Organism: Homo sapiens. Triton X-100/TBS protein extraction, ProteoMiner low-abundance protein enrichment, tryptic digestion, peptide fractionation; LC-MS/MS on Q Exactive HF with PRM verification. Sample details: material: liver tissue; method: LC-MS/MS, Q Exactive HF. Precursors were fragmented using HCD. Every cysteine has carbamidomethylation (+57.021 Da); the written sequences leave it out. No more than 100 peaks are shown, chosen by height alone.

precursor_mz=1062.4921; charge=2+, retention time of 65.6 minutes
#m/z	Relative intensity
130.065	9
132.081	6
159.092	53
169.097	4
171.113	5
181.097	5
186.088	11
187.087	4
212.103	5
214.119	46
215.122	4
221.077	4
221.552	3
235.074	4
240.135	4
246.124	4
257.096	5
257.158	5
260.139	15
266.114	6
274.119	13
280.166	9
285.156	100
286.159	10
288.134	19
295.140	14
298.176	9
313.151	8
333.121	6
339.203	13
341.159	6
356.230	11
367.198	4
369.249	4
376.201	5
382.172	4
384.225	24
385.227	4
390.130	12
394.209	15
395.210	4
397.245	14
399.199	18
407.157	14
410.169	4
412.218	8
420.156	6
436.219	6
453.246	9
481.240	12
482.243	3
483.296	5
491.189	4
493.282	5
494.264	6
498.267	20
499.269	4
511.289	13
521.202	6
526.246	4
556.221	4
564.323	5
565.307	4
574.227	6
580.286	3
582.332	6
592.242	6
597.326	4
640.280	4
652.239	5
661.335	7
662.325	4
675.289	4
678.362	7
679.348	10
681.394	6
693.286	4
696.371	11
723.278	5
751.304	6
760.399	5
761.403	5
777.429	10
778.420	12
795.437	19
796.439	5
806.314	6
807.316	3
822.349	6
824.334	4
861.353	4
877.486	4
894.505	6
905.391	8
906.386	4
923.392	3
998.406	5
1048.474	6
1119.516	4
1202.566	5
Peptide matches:
  VNAVNPTVVMTSM[Oxidation]GQATWSD (0.80)
  VNAVNPTVVM[Oxidation]TSMGQATWSD (0.20)
Too few site-determining ions to place the modification firmly.
Protein: L-xylulose reductase (DCXR, Q7Z4W1) | Taxon: Homo sapiens | Observed mass: 2122.970 Da
Ions assigned (top candidate):
221.077 y2
407.157 y3
214.119 b2
285.156 b3
384.225 b4
498.267 b5
696.371 b7
795.437 b8
894.505 b9
367.198 b4-NH3
481.240 b5-NH3
678.362 b7-H2O
679.348 b7-NH3
777.429 b8-H2O
877.486 b9-NH3
257.158 a3
356.230 a4
171.113 int. AV
186.088 int. NA
212.103 int. NP
235.074 int. SM[Oxidation]
246.124 int. WS-CO
260.139 int. TW-CO
274.119 int. WS
280.166 int. PTV-H2O
288.134 int. TW
295.140 int. NPT-H2O
298.176 int. PTV
313.151 int. NPT
333.121 int. M[Oxidation]GQ
397.245 int. PTVV
399.199 int. NAVN
412.218 int. VNPT
420.156 int. SM[Oxidation]GQ
159.092 immonium W
215.122 b2 isotope
286.159 b3 isotope
385.227 b4 isotope
482.243 b5-NH3 isotope
499.269 b5 isotope
796.439 b8 isotope